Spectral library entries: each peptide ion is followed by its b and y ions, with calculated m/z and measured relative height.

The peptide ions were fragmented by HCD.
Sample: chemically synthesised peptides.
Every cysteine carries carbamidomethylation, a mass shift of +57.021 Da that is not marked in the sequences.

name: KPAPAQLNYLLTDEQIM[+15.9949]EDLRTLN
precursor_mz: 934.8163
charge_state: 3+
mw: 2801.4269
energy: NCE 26
Mass         rel. int.    Annotation
======================================
133.061      18           y1
226.155      16           b2
246.145      16           y2
297.192      23           b3
347.193      15           y3
410.737      12           b8 2+
492.269      67           b9 2+
503.294      75           y4
548.811      83           b10 2+
560.787      17           y9 2+
593.341      14           b6
605.353      76           b11 2+
624.816      10           y10 2+
655.877      63           b12 2+
706.425      15           b7
713.390      58           b13 2+
731.405      33           y6
777.912      57           b14 2+
820.468      31           b8
841.941      92           b15 2+
860.447      56           y7
898.483      57           b16 2+
972.001      14           b17 2+
983.531      74           b9
1007.483     79           y8
1036.522     51           b18 2+
1094.036     24           b19 2+
1096.615     100          b10
1105.554     9            y18 2+
1120.567     43           y9
1150.578     10           b20 2+
1209.699     71           b11
1228.628     49           b21 2+
1248.625     18           y10
1279.152     48           b22 2+
1310.747     18           b12

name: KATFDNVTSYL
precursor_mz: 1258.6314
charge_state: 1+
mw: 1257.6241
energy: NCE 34
Mass         rel. int.    Annotation
======================================
200.139      13           b2
295.165      9            y2
301.187      21           b3
483.245      4            y4
563.282      100          b5
677.325      38           b6
776.394      96           b7
877.441      36           b8
964.473      30           b9
1127.537     23           b10

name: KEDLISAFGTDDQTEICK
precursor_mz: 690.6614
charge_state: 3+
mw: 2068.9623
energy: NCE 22
Mass         rel. int.    Annotation
======================================
147.113      38           y1
258.145      3            b2
307.143      80           y2
343.690      3            b6 2+
373.172      4            b3
379.208      5            b7 2+
389.692      10           y6 2+
420.228      38           y3
447.205      4            y7 2+
452.742      8            b8 2+
481.253      9            b9 2+
486.256      20           b4
504.719      11           y8 2+
531.777      17           b10 2+
549.270      31           y4
555.243      33           y9 2+
583.753      32           y10 2+
589.290      7            b11 2+
599.340      66           b5
646.804      7            b12 2+
650.318      58           y5
657.288      44           y11 2+
686.372      20           b6
692.806      9            y12 2+
710.833      11           b13 2+
736.322      17           y13 2+
757.409      100          b7
761.357      31           b14 2+
778.376      26           y6
825.878      21           b15 2+
849.406      4            y15 2+
882.420      11           b16 2+
893.403      39           y7
904.477      53           b8
961.499      22           b9
1008.430     44           y8
1062.547     10           b10
1109.478     17           y9
1166.499     41           y10
1177.573     5            b11
1292.600     5            b12
1313.568     4            y11

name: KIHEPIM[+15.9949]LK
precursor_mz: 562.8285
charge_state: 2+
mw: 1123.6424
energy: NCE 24
Mass         rel. int.    Annotation
======================================
147.113      12           y1
242.186      9            b2
260.197      4            y2
379.245      14           b3
407.232      2            y3
433.234      6            b7 2+
442.239      100          y7 2+
489.776      10           b8 2+
498.781      35           y8 2+
508.288      21           b4
617.369      38           y5
718.425      3            b6
746.412      23           y6
865.460      8            b7
883.471      35           y7
978.544      7            b8
996.555      10           y8

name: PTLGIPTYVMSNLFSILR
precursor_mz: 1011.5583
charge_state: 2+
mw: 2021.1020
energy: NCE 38
Mass         rel. int.    Annotation
======================================
175.119      54           y1
199.108      61           b2
312.192      17           b3
369.213      81           b4
862.515      6            y7
949.547      9            y8
1080.587     19           y9
1179.655     18           y10
1342.719     6            y11
1443.766     8            y12
1540.819     100          y13

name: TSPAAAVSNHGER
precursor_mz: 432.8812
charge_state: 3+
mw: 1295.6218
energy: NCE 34
Mass         rel. int.    Annotation
======================================
175.119      32           y1
189.087      41           b2
249.625      17           y4 2+
304.162      8            y2
306.646      8            y5 2+
350.162      24           y6 2+
361.183      46           y3
399.696      34           y7 2+
435.215      54           y8 2+
470.733      78           y9 2+
498.242      31           y4
506.252      74           y10 2+
554.778      20           y11 2+
612.285      26           y5
699.317      100          y6
798.385      53           y7
799.394      14           b9
869.422      41           y8
940.460      41           y9
1011.497     25           y10

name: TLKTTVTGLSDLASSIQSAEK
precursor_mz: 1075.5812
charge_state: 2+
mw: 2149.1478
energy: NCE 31
Mass         rel. int.    Annotation
======================================
147.113      10           y1
215.139      8            b2
276.155      9            y2
343.234      17           b3
347.193      9            y3
434.225      36           y4
444.282      39           b4
545.329      15           b5
562.283      26           y5
644.398      33           b6
675.367      17           y6
745.445      14           b7
762.399      14           y7
802.467      6            b8
849.431      38           y8
915.551      17           b9
920.468      27           y9
968.515      43           y19 2+
1033.552     30           y10
1117.610     6            b11
1148.579     21           y11
1235.611     63           y12
1301.731     8            b13
1348.695     19           y13
1405.717     63           y14
1506.765     100          y15
1605.833     28           y16
1706.881     24           y17
1807.928     19           y18
1936.023     6            y19

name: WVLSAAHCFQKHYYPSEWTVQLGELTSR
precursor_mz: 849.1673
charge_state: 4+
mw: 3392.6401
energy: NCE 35
Mass         rel. int.    Annotation
======================================
175.119      22           y1
262.151      5            y2
286.155      20           b2
363.199      12           y3
476.283      21           y4
486.271      4            b4
605.325      13           y5
662.347      100          y6
765.404      7            b7
775.431      41           y7
814.893      4            b13 2+
896.425      9            b14 2+
903.489      41           y8
925.435      4            b8
1002.558     12           y9
1052.989     4            b17 2+
1200.562     4            b10
1628.779     4            b13

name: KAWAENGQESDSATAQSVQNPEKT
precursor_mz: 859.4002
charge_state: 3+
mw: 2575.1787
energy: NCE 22
Mass         rel. int.    Annotation
======================================
248.160      25           y2
474.256      100          y4
515.762      23           y9 2+
588.299      62           y5
608.765      28           b11 2+
652.281      23           b12 2+
687.800      25           b13 2+
716.357      41           y6
738.323      36           b14 2+
773.842      22           b15 2+
815.426      28           y7
837.871      40           b16 2+
881.387      28           b17 2+
902.458      63           y8
930.922      22           b18 2+
994.951      22           b19 2+
1014.464     32           b9
1030.516     69           y9
1051.972     48           b20 2+
1101.553     52           y10
1165.020     31           b22 2+
1202.601     22           y11